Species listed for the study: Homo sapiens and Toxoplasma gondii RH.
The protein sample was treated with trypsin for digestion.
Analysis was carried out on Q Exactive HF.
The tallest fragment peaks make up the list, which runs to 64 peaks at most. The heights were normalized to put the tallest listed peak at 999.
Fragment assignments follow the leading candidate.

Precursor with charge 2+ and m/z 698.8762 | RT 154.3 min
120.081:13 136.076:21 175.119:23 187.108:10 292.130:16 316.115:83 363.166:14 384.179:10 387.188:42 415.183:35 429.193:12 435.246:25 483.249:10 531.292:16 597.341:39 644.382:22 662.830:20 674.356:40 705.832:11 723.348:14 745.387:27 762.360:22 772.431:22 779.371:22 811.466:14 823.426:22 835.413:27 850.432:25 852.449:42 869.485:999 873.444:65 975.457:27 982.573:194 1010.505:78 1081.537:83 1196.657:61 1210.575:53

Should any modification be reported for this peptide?
Negative.

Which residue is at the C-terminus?
Arginine, symbol R.

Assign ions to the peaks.
175.119: y1
531.292: y4
644.382: y5
772.431: y6
869.485: y7
435.246: y7++
982.573: y8
1196.657: y10
316.115: b3
415.183: b4
852.449: y7-NH3
387.188: a4

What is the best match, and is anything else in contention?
{"AEDVLPQLLQDR": "99%"}

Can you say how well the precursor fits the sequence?
The error is +1.5 ppm, given a calculated m/z of 698.8752.

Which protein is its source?
tRNA (Uracil-5-)-methyltransferase (BN1205_001350, B6KHN4, Toxoplasma gondii), residues 866 to 877.

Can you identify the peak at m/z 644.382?
mz=644.382; ion=y5; description=the last 5 residues (LLQDR), charge 1+

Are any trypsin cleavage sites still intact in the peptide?
No site was missed.